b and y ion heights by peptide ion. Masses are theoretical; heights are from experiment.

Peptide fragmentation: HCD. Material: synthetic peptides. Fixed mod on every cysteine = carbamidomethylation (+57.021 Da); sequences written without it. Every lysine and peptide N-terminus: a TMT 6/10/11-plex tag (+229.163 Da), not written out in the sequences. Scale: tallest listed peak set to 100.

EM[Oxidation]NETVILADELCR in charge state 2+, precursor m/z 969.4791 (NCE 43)
175.119	65	y1+
335.150	17	y2+
359.213	73	b1+
448.234	40	y3+
506.248	4	b2+
577.276	100	y4+
620.291	3	b3+
692.303	11	y5+
749.334	4	b4+
763.340	9	y6+
850.381	9	b5+
876.424	11	y7+
949.450	8	b6+
989.508	9	y8+
1062.534	2	b7+
1088.577	9	y9+
1189.625	6	y10+
1318.667	2	y11+
1432.710	3	y12+

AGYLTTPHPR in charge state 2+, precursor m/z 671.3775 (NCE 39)
175.119	77	y1+
272.172	77	y2+
301.207	30	b1+
358.229	46	b2+
506.283	62	y4+
521.292	60	b3+
535.795	56	b8++
634.376	47	b4+
735.424	62	b5+
836.472	100	b6+
1041.548	35	y9+
1070.583	35	b8+

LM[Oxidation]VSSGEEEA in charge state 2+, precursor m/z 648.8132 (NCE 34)
219.098	10	y2+
343.254	16	b1+
348.140	3	y3+
490.290	35	b2+
589.358	62	b3+
676.390	70	b4+
763.422	49	b5+
820.444	58	b6+
949.486	100	b7+
1078.529	60	b8+

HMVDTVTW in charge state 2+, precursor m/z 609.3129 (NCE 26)
205.097	39	y1+
306.145	90	y2+
356.686	7	b4++
367.229	5	b1+
407.210	46	b5++
456.744	13	b6++
498.270	40	b2+
507.268	36	b7++
597.338	14	b3+
712.365	29	b4+
813.413	56	b5+
912.481	100	b6+
1013.529	38	b7+

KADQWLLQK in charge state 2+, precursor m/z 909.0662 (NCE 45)
376.276	44	y1+
451.279	17	b4++
504.334	27	y2+
544.319	16	b5++
587.428	55	b1+
600.861	5	b6++
617.418	18	y3+
658.465	14	b2+
730.502	11	y4+
773.492	100	b3+
901.551	50	b4+
916.582	4	y5+
1087.630	30	b5+
1200.714	16	b6+
1313.798	4	b7+
1441.857	3	b8+

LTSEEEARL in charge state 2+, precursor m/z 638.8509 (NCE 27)
132.102	1	y1+
288.203	2	y2+
343.254	22	b1+
359.240	100	y3+
444.302	8	b2+
488.283	14	y4+
531.334	3	b3+
573.304	36	b8++
617.325	23	y5+
660.377	22	b4+
789.419	22	b5+
833.400	4	y7+
918.462	45	b6+
934.448	14	y8+
989.499	5	b7+

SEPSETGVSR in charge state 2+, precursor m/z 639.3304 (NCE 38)
175.119	51	y1+
262.151	9	y2+
317.202	26	b1+
361.219	3	y3+
418.241	37	y4+
446.245	83	b2+
519.289	47	y5+
543.298	6	b3+
648.331	6	y6+
735.363	4	y7+
759.372	32	b5+
832.416	100	y8+
860.420	15	b6+
917.441	40	b7+
961.458	16	y9+
1016.510	22	b8+

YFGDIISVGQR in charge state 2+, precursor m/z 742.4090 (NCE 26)
175.119	24	y1+
360.199	9	y3+
393.234	45	b1+
540.302	22	b2+
546.299	12	y5+
659.383	7	y6+
712.350	100	b4+
772.468	99	y7+
825.434	16	b5+
887.495	5	y8+
938.518	23	b6+
944.516	25	y9+
1025.551	17	b7+
1091.584	49	y10+
1181.640	9	b9+
1309.699	18	b10+

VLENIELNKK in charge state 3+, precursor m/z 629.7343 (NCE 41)
329.239	100	b1+
367.270	8	y2++
376.276	76	y1+
424.292	11	y3++
442.323	65	b2+
480.834	22	y4++
545.355	13	y5++
571.365	55	b3+
601.897	11	y6++
658.919	21	y7++
685.408	71	b4+
723.440	16	y8++
733.534	11	y2+
756.464	6	b9++
779.982	25	y9++
798.492	23	b5+
847.577	19	y3+
927.535	32	b6+
960.661	15	y4+
1040.619	14	b7+
1089.703	17	y5+
1154.662	7	b8+
1202.787	5	y6+
1316.830	6	y7+
1445.873	2	y8+
1558.957	4	y9+

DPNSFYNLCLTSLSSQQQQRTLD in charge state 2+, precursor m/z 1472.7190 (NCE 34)
345.197	100	b1+
442.250	2	b2+
504.278	6	y4+
556.293	11	b3+
632.336	4	y5+
643.325	14	b4+
760.395	6	y6+
790.393	18	b5+
888.453	5	y7+
953.457	16	b6+
1016.512	4	y8+
1067.500	17	b7+
1103.544	8	y9+
1180.584	13	b8+
1190.576	16	y10+
1299.134	4	b20++
1300.624	3	y22++
1303.660	6	y11+
1340.614	9	b9+
1349.658	5	b21++
1390.692	11	y12+
1406.200	12	b22++
1453.698	6	b10+
1491.740	12	y13+
1554.746	3	b11+
1604.824	6	y14+
1754.862	2	b13+
1764.854	8	y15+
1877.939	4	y16+
1991.981	3	y17+

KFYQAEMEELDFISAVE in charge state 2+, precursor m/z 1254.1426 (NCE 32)
148.060	1	y1+
247.129	3	y2+
405.198	1	y4+
587.428	3	b1+
734.497	2	b2+
743.394	14	b8++
807.916	34	b9++
864.458	15	b10++
897.560	2	b3+
921.971	100	b11++
995.505	23	b12++
1025.618	4	b4+
1052.047	5	b13++
1095.563	3	b14++
1225.698	3	b6+
1356.739	2	b7+
1485.781	2	b8+
1614.824	1	b9+